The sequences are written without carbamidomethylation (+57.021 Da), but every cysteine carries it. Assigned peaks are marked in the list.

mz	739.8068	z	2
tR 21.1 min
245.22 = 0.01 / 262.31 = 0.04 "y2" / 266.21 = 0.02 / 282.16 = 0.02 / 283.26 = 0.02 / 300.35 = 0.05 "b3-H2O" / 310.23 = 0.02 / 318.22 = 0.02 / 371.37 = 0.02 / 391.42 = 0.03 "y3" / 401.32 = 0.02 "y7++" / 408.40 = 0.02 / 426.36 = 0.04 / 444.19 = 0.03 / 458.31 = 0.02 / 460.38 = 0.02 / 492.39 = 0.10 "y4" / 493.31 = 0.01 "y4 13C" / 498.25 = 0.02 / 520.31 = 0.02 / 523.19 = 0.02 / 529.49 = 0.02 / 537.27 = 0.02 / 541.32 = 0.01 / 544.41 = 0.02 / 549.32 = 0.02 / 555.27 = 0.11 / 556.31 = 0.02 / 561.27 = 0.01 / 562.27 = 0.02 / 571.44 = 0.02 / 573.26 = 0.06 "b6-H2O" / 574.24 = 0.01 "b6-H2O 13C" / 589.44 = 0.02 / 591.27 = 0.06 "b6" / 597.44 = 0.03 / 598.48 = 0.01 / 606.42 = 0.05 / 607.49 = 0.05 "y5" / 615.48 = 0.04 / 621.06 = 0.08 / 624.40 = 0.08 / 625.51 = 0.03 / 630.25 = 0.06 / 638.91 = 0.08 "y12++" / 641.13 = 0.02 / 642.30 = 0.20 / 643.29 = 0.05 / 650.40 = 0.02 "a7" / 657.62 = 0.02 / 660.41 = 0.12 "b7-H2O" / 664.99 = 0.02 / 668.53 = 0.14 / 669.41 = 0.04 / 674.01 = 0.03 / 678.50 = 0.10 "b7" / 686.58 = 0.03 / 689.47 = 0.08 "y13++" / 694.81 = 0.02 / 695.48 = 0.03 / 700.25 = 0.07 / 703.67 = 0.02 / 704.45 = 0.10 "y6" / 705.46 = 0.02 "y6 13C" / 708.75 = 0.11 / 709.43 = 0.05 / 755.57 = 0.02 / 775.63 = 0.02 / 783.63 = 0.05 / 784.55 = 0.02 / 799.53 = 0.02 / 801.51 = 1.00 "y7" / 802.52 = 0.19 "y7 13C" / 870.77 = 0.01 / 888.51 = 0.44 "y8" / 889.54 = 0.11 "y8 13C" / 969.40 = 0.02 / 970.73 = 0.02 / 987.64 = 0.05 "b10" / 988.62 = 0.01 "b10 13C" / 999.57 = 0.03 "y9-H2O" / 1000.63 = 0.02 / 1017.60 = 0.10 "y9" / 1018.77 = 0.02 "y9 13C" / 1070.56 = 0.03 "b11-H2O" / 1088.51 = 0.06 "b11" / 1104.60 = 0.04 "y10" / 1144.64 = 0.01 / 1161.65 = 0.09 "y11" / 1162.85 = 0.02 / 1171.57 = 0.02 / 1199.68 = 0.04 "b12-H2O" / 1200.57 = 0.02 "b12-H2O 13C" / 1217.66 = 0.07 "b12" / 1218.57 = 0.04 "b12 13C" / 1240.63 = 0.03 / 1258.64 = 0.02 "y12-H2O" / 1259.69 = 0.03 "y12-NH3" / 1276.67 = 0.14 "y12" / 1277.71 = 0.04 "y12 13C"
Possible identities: {"TTDGSESPPDTEKD": "very high"}
Modifications: none | Chemical formula: C58H91N15O30 | Theoretical neutral mass: 1477.6056 Da | Mass error: -4.4 ppm | Share of listed intensity explained: 63% | Backbone bonds with an ion: 12 of 13 | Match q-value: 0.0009 | Observed mass: 1477.599 Da | Termini: one end was not made by the enzyme

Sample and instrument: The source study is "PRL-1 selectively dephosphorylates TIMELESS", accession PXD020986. The sample material stems from Drosophila melanogaster. Experimental condition: strain: S2; material: cells, immunoprecipitated gel band. Protease for the digest: trypsin. Fragmentation was carried out by CID, with LTQ Orbitrap Elite as the instrument. Expect fragment mass errors of up to 0.5 m/z.